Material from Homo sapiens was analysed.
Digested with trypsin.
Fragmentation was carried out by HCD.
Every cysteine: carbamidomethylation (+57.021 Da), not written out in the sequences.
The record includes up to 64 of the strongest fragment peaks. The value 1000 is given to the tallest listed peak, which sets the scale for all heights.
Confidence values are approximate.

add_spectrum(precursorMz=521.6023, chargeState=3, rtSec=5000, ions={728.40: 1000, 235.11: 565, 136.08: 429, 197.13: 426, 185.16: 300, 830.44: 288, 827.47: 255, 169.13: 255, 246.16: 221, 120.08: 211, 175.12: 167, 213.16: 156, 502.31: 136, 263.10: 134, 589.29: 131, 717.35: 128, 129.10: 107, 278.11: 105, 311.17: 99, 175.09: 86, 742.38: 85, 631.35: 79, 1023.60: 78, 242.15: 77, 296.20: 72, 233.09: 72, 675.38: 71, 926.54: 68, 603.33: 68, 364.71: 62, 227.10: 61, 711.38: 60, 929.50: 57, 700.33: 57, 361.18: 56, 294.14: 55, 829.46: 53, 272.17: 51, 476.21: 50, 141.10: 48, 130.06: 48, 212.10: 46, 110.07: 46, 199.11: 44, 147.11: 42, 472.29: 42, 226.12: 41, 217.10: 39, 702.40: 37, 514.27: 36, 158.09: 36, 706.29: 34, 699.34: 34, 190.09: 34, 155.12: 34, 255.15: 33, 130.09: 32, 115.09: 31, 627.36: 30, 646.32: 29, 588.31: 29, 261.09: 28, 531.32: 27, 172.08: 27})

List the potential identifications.
DFYNPVVPEAQKR
Certainty: 0.99
Next best: none in contention

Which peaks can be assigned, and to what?
y1 175.12, y4 502.31, y5 631.35, y6 728.40, y6(2+) 364.71, y7 827.47, y8 926.54, y9 1023.60, b2 263.10, y1-17 158.09, y6-17 711.38, a2 235.11, internal PV-28 169.13, internal PV 197.13, internal PE-28 199.11, internal NP 212.10, internal PE 227.10, internal YN 278.11, internal PVV 296.20, internal NPV 311.17, imm. F 120.08, imm. Y 136.08

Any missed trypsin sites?
The sequence shows 1: after K12.